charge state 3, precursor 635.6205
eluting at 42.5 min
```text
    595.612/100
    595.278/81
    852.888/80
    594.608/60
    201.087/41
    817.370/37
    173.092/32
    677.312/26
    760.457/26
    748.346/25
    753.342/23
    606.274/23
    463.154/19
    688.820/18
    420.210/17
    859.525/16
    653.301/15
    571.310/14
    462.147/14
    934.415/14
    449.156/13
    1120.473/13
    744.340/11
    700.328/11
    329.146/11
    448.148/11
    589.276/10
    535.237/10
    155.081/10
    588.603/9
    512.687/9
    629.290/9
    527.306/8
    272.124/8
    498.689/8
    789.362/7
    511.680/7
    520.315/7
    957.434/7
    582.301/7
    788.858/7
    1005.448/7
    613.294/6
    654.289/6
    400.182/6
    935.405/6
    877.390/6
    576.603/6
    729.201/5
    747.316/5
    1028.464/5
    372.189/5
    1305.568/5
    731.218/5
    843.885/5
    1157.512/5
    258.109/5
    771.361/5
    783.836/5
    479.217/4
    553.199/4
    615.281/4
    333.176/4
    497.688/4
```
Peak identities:
m/z 173.09: a2
m/z 201.09: b2
m/z 258.11: internal EAG
m/z 272.12: b3
m/z 329.15: b4
m/z 333.18: y3
m/z 372.19: a5
m/z 400.18: b5
m/z 420.21: y4
m/z 535.24: y5
m/z 606.27: y6
m/z 653.30: y14^2
m/z 677.31: y7
m/z 688.82: y15^2
m/z 744.34: y16-H2O^2
m/z 748.35: y8
m/z 753.34: y16^2
m/z 788.86: y17^2
m/z 789.36: y17^2 M+1
m/z 817.37: y18^2
m/z 843.89: y19-H2O^2
m/z 852.89: y19^2
m/z 877.39: y9
m/z 934.42: y10
m/z 1005.45: y11
m/z 1028.46: b12
m/z 1120.47: y12
m/z 1157.51: b13
Ranking: {"AEAGAEAGKDAGEAAADSGEK": "confident, 99%"}
PTMs: none
Molecular formula: C75H121N23O35
Mass error: +0.1 ppm
Cleavages seen: 16 of 20
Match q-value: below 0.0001
Order not fixed by the main ion series: A1-E2, G8-K9, G19-K21

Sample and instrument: Recorded for this sample: material: cell lysate; treatment: vehicle (DMSO); time: 4 h. Protein digestion was performed with trypsin. The measurements were made on Orbitrap Fusion.